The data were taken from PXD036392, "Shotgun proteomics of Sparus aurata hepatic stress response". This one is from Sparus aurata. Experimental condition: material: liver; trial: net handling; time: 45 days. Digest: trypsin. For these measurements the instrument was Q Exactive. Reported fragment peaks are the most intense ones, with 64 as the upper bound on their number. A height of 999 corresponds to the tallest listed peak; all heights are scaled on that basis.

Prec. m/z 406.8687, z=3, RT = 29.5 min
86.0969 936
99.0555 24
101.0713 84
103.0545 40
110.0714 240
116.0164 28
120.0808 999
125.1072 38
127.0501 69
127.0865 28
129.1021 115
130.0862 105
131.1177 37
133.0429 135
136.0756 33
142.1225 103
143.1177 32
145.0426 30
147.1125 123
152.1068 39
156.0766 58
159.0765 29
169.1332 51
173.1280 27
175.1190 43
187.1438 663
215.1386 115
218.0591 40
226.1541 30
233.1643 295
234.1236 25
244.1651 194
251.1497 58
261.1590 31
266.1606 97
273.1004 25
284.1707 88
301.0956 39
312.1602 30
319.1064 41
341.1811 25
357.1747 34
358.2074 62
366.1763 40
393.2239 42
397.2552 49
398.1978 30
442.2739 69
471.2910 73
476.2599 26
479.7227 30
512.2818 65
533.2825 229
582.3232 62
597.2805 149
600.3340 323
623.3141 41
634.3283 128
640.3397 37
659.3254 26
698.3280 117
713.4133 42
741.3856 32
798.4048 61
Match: FIC(+57.02)GTQDLHK - confident, 99%
Modifications: carbamidomethylation on C3
Monoisotopic mass: 1217.5863 Da
Precursor error: -1.7 ppm
Matched intensity: 55%
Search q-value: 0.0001
Stretches of unproven order: F1-I2
Fragment matches:
86.0969	imm. L/I
101.0713	imm. Q
110.0714	imm. H
120.0808	imm. F
129.1021	y1-H2O
130.0862	y1-NH3
133.0429	imm. C(cam)
147.1125	y1
159.0765	int GT
218.0591	int C(+57.02)G
233.1643	a2
251.1497	int LH
261.1590	b2
266.1606	y2-H2O
284.1707	y2
301.0956	int C(+57.02)GT-H2O
312.1602	y5-NH3^2
319.1064	int C(+57.02)GT
357.1747	int QDL
366.1763	int DLH
397.2552	y3
479.7227	y8^2
512.2818	y4
623.3141	y5-NH3
640.3397	y5
741.3856	y6
798.4048	y7